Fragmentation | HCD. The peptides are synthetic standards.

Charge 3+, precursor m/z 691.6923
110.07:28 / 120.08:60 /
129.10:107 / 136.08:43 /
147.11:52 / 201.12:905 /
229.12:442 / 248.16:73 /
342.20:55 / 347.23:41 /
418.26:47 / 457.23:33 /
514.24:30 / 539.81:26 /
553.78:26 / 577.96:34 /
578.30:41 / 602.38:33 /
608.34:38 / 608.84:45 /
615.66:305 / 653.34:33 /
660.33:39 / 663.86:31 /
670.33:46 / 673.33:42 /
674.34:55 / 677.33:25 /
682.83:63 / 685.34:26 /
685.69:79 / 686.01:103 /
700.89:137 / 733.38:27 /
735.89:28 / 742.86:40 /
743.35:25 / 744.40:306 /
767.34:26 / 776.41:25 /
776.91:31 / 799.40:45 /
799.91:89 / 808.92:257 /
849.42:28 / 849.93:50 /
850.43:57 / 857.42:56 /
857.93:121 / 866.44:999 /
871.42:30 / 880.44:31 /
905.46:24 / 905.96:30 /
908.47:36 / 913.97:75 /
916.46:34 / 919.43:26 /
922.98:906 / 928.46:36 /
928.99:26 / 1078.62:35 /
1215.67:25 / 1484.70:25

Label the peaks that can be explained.
y1 +K = 147.11, y2 +T = 248.16, y3 +V = 347.23, y4 +A = 418.26, y6 +AL = 602.38, y10 = 1078.62, y10 2+ = 539.81, y11 +H = 1215.67, y11 2+ = 608.34, y13 2+ +GQ = 700.89, y14 2+ +S = 744.40, y15 2+ +E = 808.92, y16 2+ +D = 866.44, y16 3+ = 577.96, y17 2+ +I = 922.98, y17 3+ = 615.66, b2 +DI = 229.12, b3 +I = 342.20, b4 +D = 457.23, y1-H2O = 129.10, y12-NH3 2+ = 663.86, y14-NH3 2+ = 735.89, y15-H2O 2+ = 799.91, y16-H2O 2+ = 857.42, y16-NH3 2+ = 857.93, y17-H2O 2+ = 913.97, a2 = 201.12, parent-H2O 3+ = 685.69, parent-NH3 3+ = 686.01, imm. H = 110.07, imm. F = 120.08, y16 3+ isotope = 578.30, y11 2+ isotope = 608.84

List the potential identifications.
#1 DIIDESGQHNFSKALAVTK | 0.99